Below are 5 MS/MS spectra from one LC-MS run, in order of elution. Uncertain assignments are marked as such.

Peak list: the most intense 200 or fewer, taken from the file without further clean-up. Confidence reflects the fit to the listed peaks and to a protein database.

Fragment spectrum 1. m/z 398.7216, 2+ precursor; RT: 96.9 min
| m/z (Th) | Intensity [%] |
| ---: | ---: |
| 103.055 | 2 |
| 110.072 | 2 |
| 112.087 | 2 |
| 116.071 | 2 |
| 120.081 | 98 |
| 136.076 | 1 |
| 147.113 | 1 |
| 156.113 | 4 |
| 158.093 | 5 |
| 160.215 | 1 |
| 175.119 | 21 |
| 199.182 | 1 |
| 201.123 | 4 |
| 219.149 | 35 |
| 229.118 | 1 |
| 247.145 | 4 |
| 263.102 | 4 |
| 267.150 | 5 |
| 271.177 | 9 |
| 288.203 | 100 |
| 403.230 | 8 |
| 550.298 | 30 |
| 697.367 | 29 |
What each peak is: {"120.081": "imm(F)", "147.113": "y1", "219.149": "a2", "247.145": "b2", "550.298": "y6", "697.367": "y7"}
Leading candidate: VFAAGGFK
ID confidence: 25%
Lower-ranked matches: something unlisted (confidence 75%)

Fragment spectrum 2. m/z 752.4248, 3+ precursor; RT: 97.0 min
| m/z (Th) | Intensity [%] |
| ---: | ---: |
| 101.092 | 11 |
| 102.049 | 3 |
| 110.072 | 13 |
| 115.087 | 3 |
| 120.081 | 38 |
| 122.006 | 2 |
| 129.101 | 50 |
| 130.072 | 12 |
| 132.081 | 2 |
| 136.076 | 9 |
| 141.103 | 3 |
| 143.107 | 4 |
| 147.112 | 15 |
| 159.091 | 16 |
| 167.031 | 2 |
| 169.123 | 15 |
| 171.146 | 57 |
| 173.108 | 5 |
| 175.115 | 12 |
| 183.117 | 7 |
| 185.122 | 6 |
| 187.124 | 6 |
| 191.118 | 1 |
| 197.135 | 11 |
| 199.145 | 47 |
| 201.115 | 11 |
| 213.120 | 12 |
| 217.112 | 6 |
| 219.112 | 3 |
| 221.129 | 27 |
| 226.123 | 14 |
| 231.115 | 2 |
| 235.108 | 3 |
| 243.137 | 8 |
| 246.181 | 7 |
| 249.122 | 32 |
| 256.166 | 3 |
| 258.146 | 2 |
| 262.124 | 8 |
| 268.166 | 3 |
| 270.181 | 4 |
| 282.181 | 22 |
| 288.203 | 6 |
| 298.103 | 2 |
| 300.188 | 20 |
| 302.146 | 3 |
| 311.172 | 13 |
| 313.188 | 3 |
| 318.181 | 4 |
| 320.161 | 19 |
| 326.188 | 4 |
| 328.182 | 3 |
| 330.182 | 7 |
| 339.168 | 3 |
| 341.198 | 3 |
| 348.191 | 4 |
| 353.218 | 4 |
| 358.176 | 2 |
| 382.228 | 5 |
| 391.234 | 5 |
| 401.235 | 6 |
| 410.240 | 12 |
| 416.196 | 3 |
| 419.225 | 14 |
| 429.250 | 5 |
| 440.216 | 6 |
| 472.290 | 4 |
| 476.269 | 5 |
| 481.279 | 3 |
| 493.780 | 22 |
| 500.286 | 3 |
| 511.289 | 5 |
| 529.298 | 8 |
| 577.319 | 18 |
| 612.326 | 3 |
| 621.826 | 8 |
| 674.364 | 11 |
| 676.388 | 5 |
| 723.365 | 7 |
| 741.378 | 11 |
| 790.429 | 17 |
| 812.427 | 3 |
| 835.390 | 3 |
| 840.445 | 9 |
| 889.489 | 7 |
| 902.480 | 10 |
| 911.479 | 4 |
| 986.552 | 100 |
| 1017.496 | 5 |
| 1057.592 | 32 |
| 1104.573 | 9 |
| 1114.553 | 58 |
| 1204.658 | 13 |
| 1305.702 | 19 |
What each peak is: no assignments
Leading candidate: unassigned

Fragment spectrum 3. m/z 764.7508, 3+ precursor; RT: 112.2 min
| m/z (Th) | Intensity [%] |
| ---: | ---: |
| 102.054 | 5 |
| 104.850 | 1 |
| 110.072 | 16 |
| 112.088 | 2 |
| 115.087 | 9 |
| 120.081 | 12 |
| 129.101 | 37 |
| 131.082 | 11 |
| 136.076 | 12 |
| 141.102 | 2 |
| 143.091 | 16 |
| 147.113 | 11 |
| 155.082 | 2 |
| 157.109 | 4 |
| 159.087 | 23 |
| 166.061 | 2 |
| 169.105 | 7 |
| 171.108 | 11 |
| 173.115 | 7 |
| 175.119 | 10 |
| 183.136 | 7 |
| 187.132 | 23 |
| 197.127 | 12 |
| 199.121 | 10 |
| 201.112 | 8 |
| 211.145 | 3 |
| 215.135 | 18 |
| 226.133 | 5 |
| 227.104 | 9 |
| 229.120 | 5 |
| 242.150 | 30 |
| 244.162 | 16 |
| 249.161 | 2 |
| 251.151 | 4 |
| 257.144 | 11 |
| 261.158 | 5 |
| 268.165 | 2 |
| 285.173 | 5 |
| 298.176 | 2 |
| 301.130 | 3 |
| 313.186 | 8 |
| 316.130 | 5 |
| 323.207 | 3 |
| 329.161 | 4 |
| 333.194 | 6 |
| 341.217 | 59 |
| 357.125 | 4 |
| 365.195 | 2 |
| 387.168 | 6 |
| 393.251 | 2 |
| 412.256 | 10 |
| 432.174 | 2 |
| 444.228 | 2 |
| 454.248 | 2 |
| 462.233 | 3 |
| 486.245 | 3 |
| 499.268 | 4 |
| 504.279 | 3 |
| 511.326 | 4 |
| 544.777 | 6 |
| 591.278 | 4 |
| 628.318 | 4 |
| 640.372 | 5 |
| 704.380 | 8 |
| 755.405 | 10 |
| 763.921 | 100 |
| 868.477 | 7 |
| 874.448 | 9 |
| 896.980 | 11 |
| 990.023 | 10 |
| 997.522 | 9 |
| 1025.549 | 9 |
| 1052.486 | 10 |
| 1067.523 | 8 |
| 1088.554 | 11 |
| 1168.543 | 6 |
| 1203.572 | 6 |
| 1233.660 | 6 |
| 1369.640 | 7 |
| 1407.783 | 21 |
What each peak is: no assignments
Leading candidate: none found

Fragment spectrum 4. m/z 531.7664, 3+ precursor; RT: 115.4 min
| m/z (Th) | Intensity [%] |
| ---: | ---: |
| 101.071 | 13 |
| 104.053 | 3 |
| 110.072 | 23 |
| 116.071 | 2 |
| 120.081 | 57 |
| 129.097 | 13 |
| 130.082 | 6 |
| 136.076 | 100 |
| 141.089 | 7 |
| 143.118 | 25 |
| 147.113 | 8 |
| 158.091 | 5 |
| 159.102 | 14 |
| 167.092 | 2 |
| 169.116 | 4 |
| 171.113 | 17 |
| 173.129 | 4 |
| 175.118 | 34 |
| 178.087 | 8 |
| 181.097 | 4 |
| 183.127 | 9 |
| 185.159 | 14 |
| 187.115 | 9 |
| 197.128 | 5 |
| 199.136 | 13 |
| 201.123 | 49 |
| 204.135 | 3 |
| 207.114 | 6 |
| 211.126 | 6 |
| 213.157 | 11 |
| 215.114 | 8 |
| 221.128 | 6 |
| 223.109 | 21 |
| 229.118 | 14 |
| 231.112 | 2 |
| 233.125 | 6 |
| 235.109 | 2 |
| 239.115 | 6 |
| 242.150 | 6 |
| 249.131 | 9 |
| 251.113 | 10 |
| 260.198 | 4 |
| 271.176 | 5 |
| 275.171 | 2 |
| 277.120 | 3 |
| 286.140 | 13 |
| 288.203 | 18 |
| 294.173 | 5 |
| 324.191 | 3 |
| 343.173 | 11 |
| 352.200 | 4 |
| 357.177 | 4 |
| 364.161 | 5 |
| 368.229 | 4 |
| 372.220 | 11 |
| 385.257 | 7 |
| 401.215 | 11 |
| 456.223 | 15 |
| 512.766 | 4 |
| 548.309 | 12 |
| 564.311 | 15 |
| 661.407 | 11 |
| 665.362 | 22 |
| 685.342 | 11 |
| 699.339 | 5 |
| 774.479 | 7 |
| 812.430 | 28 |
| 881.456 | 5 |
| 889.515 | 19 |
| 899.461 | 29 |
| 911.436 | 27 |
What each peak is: no assignments
Leading candidate: none found

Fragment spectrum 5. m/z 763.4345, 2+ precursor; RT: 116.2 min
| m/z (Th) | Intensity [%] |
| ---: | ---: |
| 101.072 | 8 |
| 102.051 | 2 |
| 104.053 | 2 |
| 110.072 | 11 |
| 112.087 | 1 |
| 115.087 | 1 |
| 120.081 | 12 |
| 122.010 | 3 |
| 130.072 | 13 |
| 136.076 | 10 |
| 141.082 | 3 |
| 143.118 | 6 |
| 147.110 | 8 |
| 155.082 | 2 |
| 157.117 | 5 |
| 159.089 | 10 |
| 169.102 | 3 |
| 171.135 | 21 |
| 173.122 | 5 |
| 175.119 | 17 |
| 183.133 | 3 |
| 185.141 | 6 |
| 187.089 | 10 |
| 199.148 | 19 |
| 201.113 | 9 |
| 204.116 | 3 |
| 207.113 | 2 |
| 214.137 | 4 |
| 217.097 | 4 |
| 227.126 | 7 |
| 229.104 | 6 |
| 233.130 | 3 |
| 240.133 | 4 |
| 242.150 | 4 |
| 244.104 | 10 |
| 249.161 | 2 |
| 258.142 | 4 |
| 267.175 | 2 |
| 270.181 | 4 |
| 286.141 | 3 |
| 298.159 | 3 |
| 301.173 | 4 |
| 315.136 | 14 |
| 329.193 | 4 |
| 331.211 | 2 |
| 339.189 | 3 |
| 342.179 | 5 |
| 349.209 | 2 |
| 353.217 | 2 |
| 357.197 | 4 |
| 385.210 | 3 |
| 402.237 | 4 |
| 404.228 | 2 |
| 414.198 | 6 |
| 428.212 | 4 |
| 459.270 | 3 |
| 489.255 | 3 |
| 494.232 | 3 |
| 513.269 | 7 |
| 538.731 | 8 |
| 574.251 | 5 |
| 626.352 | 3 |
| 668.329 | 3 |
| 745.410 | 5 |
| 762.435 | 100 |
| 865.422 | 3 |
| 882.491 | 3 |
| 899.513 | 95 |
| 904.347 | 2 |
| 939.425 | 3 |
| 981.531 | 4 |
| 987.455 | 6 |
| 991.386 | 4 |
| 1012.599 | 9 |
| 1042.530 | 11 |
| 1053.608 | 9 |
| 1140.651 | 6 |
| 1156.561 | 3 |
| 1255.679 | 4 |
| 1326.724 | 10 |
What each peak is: no assignments
Leading candidate: none found
Seems to contain ions of: VVADQIPMLVQGVR, 2+, precursor 762.93. Ions: y1 175.119, b3 270.181, y3 331.211, b4 385.210, y4 459.270, b5 513.269, b6 626.352, y8 899.513, y9 1012.599, y10 1140.651, y11 1255.679, y12 1326.724

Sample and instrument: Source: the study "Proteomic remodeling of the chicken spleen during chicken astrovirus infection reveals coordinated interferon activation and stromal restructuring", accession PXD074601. The specimen is from Gallus gallus. The study asks how chicken astrovirus infection, linked to white chick syndrome, changes the spleen proteome. Twenty-one-day-old specific-pathogen-free White Leghorn chickens were orally infected with the virus or given PBS, and spleens taken 4 days later were compared by label-free quantitative proteomics and integrated with earlier RNA-seq data. Recorded for this sample: strain: specific-pathogen-free White Leghorn; material: spleen; time: 4 days post-infection. The proteins had been digested by trypsin. Source instrument: Q Exactive.